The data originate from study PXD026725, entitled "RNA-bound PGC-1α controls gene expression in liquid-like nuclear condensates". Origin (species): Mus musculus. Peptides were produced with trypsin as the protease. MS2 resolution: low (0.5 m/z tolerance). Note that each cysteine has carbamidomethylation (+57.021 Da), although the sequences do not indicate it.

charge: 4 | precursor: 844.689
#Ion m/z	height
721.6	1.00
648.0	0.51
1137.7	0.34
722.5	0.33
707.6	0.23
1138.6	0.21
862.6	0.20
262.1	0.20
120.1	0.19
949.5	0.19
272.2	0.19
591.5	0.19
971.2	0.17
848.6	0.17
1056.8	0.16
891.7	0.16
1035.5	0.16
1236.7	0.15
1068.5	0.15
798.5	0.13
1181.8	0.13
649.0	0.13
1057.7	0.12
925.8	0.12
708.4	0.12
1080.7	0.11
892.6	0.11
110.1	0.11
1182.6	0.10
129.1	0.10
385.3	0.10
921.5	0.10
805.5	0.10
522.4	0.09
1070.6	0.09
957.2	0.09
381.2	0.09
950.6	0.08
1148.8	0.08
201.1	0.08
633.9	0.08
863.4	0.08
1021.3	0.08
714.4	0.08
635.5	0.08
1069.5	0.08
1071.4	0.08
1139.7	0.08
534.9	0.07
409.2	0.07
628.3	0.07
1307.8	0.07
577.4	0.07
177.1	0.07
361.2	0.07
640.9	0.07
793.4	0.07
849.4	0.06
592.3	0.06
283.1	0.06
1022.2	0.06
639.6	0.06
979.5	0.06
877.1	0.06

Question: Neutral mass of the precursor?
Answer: The calculation (m/z − 1.00728) × 4 returns 3374.727 Da.

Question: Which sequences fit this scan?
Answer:
  RRPPSQCSVLLFPGQGCQAVGMGSGLLHLPR [secure]

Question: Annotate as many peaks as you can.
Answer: y2 272.2; y3 385.3; y4 522.4; y5 635.5; y7 805.5; y8 892.6; y9 949.5; y10 1080.7; y11 1137.7; y12 1236.7; y13 1307.8; y27³⁺ 957.2; b9 1068.5; b9²⁺ 534.9; b10 1181.8; b10²⁺ 591.5; b12²⁺ 721.6; b15²⁺ 862.6; b17²⁺ 971.2; b19²⁺ 1070.6; b21²⁺ 1148.8; b5-NH3 577.4; a1 129.1; b11²⁺ or b17³⁺ 648.0; y15²⁺ or b14²⁺ 798.5; b18²⁺ or b29³⁺ 1035.5; imm. H 110.1; imm. F 120.1; y9 iso1 950.6; b9 iso1 1069.5; y11 iso1 1138.6; b10 iso1 1182.6

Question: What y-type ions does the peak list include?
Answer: y2, y3, y4, y5, y7, y8, y9, y10, y11, y12, y13 and y27.

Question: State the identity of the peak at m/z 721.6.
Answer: The peak at m/z 721.6 is the ion b12²⁺, which here means the first 12 residues (RRPPSQCSVLLF), charge 2+.

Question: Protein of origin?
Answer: Malonyl-CoA-acyl carrier protein transacylase, mitochondrial (Mcat, Q8R3F5), residues 54 to 84.